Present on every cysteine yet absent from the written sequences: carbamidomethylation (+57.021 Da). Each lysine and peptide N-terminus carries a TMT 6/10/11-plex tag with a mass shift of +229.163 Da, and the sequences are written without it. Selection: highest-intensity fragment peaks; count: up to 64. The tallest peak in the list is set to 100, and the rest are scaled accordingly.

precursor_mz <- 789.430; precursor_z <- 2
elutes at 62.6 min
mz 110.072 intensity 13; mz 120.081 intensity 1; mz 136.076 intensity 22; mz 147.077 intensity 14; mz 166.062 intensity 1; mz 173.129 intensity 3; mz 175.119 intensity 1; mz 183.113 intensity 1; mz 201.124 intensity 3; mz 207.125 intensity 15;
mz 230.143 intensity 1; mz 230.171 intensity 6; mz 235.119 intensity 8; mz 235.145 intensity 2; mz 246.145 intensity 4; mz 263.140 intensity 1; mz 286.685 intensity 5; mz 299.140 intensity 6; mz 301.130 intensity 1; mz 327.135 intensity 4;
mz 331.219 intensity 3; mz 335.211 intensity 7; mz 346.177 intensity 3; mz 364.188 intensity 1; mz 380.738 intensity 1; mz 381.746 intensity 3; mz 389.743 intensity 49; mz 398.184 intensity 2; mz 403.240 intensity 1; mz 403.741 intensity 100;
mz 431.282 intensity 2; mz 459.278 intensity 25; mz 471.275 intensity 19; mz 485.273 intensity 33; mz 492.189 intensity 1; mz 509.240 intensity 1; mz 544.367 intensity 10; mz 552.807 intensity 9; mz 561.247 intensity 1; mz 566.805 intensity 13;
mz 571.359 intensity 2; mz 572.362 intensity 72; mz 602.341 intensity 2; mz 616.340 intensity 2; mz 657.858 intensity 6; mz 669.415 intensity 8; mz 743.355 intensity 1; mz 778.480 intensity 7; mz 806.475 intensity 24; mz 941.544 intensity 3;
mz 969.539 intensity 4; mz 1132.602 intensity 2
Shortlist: {"TQLPHYYVTVQ": "99%"}
Theoretical neutral mass: 1576.8452 Da
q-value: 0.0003
Assigned peaks: {"immonium H": 110.072, "immonium Y": 136.076, "y1": 147.077, "internal VT-CO": 173.129, "internal VT-H2O": 183.113, "internal VT": 201.124, "internal PH-CO": 207.125, "cleaved tag": 230.171, "internal PH": 235.119, "internal YV-CO": 235.145, "y2": 246.145, "internal YV": 263.140, "internal YY-CO": 299.140, "internal HY": 301.130, "internal YY": 327.135, "b1": 331.219, "internal YVT-H2O": 346.177, "internal YVT": 364.188, "internal PHY": 398.184, "b5^2": 403.741, "a2": 431.282, "b2": 459.278, "b6^2": 485.273, "a3": 544.367, "internal PHYY": 561.247, "b7^2": 566.805, "b3": 572.362, "b8^2": 616.340, "b9-H2O^2": 657.858, "b4": 669.415, "a5": 778.480, "b5": 806.475, "a6": 941.544, "b6": 969.539, "b7": 1132.602}

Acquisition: Biological source: Drosophila melanogaster. EdU pulse (about 10 min) or thymidine chase (30 min), formaldehyde fixation, click biotinylation, streptavidin capture; trypsin digestion, TMT10plex labelling, MudPIT LC-MS/MS on Exploris 480 (embryos) or Q Exactive HF (S2 cells), Proteome Discoverer search results. Conditions of this sample: extract: iPOND streptavidin pull-down of EdU-labelled nascent chromatin; multiplexed conditions: EdU pulse and thymidine chase replicates. Cleavage enzyme: trypsin. Fragmentation type: HCD.